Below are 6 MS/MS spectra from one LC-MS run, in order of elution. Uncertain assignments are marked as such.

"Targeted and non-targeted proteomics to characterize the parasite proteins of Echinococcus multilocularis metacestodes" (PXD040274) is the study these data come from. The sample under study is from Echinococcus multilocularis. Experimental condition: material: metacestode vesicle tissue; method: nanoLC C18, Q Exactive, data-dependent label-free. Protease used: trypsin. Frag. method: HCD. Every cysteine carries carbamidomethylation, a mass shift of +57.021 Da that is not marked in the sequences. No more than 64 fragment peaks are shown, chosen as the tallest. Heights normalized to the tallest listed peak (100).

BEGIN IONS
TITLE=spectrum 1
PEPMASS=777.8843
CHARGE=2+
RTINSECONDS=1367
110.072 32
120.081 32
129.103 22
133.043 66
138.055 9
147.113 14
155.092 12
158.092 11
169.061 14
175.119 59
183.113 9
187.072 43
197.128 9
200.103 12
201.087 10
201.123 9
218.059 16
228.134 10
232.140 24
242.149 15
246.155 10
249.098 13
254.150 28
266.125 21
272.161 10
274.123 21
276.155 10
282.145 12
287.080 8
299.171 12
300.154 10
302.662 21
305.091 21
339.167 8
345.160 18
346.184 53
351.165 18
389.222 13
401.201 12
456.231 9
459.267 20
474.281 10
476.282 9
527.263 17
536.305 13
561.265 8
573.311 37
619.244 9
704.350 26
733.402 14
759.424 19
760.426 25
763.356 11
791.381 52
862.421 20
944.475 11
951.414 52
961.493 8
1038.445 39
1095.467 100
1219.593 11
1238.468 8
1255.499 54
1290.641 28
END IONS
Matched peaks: {"y1+": 175.119, "y6+": 763.356, "y7+": 862.421, "y8+": 961.493, "b7+": 791.381, "y1-NH3+": 158.092, "y8-NH3+": 944.475, "imm(F)": 120.081}
Putative peptide: FTDTQVVETQTER at M+1 (speculative)

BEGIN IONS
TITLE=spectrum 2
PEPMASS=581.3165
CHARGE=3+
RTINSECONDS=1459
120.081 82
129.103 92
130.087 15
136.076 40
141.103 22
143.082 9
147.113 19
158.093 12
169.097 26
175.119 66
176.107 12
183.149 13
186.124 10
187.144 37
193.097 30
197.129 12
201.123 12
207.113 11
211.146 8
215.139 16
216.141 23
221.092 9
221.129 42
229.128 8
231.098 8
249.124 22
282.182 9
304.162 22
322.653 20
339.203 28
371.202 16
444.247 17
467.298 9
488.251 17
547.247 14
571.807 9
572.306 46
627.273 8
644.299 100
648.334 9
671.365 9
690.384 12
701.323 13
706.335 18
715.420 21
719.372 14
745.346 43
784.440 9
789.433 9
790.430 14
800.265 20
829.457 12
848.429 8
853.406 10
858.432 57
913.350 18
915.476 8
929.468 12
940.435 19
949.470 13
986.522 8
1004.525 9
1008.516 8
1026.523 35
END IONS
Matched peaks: {"y1+": 175.119, "y2+": 304.162, "y4+": 547.247, "y5+": 644.299, "y5++": 322.653, "y6+": 745.346, "y7+": 858.432, "y8+": 929.468, "y9+": 1026.523, "b2+": 249.124, "b6+": 715.420, "y1-NH3+": 158.093, "y5-NH3+": 627.273, "y9-H2O+": 1008.516, "b4-NH3++": 229.128, "a2+": 221.129, "internal-PA-CO": 141.103, "internal-PA": 169.097, "internal-PL-CO": 183.149, "internal-LT-CO": 187.144, "internal-LT-H2O": 197.129, "internal-PL": 211.146, "internal-LT": 215.139, "internal-PAL": 282.182, "internal-PLQ": 339.203, "internal-KPLQ": 467.298, "imm(F)": 120.081}
Putative peptide: FTKPLQPALTPNEER at M+1 (firm)
Theoretical neutral mass: 1739.9206 Da

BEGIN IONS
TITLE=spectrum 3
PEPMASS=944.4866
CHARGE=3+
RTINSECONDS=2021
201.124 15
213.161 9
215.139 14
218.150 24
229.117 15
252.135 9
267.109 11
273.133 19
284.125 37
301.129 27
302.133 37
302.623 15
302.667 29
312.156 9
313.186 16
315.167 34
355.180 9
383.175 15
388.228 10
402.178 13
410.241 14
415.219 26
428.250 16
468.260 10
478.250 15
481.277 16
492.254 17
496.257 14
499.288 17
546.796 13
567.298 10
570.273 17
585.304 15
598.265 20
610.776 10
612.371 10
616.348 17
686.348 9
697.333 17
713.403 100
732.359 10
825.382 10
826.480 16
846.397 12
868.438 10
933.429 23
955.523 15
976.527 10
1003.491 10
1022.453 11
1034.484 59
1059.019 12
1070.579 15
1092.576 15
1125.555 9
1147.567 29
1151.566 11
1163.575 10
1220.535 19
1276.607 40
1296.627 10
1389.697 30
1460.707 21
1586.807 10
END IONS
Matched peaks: {"y2+": 218.150, "y6+": 616.348, "y7+": 713.403, "y8+": 826.480, "y9+": 955.523, "y10+": 1092.576, "y10++": 546.796, "b2+": 229.117, "b5+": 598.265, "b6+": 697.333, "b7+": 825.382, "b11+": 1296.627, "b18++": 1059.019, "b3-H2O+": 312.156, "b10-H2O+": 1163.575, "b20-NH3++": 1147.567, "a2+": 201.124, "a5+": 570.273, "internal-PPG": 252.135, "internal-PPGM": 383.175, "internal-PPGML": 496.257, "internal-PPGMLA": 567.298}
Putative peptide: VETMHVQDKIDIDNVHELPPGMLAK at M+2 (good)
Theoretical neutral mass: 2828.4201 Da

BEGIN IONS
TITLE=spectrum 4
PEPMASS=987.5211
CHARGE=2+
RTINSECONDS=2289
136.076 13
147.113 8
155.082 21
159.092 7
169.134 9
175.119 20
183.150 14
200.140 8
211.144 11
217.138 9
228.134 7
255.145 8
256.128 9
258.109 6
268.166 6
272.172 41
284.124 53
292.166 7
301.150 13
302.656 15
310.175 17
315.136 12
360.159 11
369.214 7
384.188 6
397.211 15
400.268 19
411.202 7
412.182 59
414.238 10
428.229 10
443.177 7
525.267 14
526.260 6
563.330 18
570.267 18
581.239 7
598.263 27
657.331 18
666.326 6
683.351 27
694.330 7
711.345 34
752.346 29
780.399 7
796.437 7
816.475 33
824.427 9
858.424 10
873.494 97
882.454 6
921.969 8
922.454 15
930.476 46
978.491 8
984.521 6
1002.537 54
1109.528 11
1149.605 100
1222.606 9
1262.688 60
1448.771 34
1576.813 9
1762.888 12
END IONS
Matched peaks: {"y1+": 175.119, "y2+": 272.172, "y3+": 400.268, "y4+": 563.330, "y7+": 816.475, "y8+": 873.494, "y9+": 1002.537, "y10+": 1149.605, "y11+": 1262.688, "y12+": 1448.771, "y15+": 1762.888, "y16++": 930.476, "b2+": 211.144, "b3+": 268.166, "b4+": 397.211, "b5+": 525.267, "b6+": 711.345, "b7+": 824.427, "y2-NH3+": 255.145, "y9-H2O+": 984.521, "y13-NH3++": 780.399, "y16-NH3++": 921.969, "a2+": 183.150, "a4+": 369.214, "a6+": 683.351, "a7+": 796.437, "internal-PG": 155.082, "internal-EQ": 258.109, "internal-PGE": 284.124, "internal-YK": 292.166, "internal-PGEQ": 412.182, "internal-QWL": 428.229, "internal-PGEQW": 598.263, "imm(Y)": 136.076, "imm(W)": 159.092}
Putative peptide: IPGEQWLFEGPGVYKPR at M+1 (firm)
Theoretical neutral mass: 1972.0207 Da

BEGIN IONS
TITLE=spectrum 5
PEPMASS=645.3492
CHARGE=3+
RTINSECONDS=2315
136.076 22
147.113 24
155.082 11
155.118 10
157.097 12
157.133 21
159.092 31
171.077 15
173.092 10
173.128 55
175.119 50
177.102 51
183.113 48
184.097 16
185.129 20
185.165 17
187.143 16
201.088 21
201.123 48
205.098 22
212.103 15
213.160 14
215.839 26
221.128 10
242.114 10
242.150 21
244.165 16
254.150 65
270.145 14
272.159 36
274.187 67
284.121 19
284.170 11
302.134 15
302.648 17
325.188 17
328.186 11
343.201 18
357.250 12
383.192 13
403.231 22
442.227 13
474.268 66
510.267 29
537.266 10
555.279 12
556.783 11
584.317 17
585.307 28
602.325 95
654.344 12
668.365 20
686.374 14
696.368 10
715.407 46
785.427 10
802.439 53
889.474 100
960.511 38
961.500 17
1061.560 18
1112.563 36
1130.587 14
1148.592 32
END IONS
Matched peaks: {"y1+": 175.119, "y2+": 274.187, "y3+": 403.231, "y4+": 474.268, "y5+": 602.325, "y6+": 715.407, "y7+": 802.439, "y8+": 889.474, "y9+": 960.511, "y10+": 1061.560, "y11+": 1148.592, "b2+": 201.123, "b3+": 272.159, "b7+": 686.374, "y5-H2O+": 584.317, "y11-H2O+": 1130.587, "b2-H2O+": 183.113, "b3-H2O+": 254.150, "b7-H2O+": 668.365, "a2+": 173.128, "a3+": 244.165, "internal-TA-H2O": 155.082, "internal-AL-CO": 157.133, "internal-TA": 173.092, "internal-AL": 185.129, "internal-AE": 201.088, "internal-LQ": 242.150, "internal-AET": 302.134, "internal-SALA": 343.201, "internal-LQAE": 442.227}
Putative peptide: LSALAETVSTASSLQAEVR at M+1 (firm)
Theoretical neutral mass: 1932.0164 Da

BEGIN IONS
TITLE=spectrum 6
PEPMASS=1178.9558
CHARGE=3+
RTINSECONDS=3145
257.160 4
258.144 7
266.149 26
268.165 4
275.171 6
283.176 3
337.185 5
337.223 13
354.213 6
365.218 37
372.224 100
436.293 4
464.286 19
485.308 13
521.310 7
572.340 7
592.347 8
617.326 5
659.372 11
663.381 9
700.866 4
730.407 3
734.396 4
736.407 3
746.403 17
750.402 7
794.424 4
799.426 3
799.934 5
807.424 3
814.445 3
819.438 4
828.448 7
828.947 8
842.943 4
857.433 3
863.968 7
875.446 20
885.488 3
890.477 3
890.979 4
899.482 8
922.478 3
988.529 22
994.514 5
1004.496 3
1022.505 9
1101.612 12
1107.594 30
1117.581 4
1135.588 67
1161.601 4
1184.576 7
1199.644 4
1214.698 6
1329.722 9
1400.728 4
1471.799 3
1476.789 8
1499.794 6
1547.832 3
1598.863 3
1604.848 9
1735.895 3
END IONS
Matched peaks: {"y2+": 275.171, "y3+": 372.224, "y4+": 485.308, "y5+": 572.340, "y6+": 659.372, "y7+": 746.403, "y8+": 875.446, "y9+": 988.529, "y10+": 1101.612, "y11+": 1214.698, "y12+": 1329.722, "y13+": 1476.789, "y14+": 1547.832, "y15+": 1604.848, "y16+": 1735.895, "y24++": 1199.644, "b6+": 734.396, "b9+": 1022.505, "b10+": 1135.588, "b13+": 1400.728, "b13++": 700.866, "b14+": 1499.794, "b14++": 750.402, "b15+": 1598.863, "b15++": 799.934, "b16++": 828.448, "b17++": 863.968, "b18++": 899.482, "y2-H2O+": 257.160, "y2-NH3+": 258.144, "y3-H2O+": 354.213, "y8-H2O+": 857.433, "y15-NH3++": 794.424, "b9-H2O+": 1004.496, "b10-H2O+": 1117.581, "b16-H2O++": 819.438, "b18-H2O++": 890.477, "b18-NH3++": 890.979, "a9+": 994.514, "a10+": 1107.594, "a14+": 1471.799, "internal-PPA": 266.149, "internal-PAV": 268.165, "internal-PPAV": 365.218, "internal-PPAVV": 464.286, "internal-PPAVVG": 521.310, "b16++ isotope": 828.947}
Putative peptide: GRPYLFSNSLPPAVVGAAMGAFDLLIESSSLPQK at M+2 (firm)
Theoretical neutral mass: 3531.8436 Da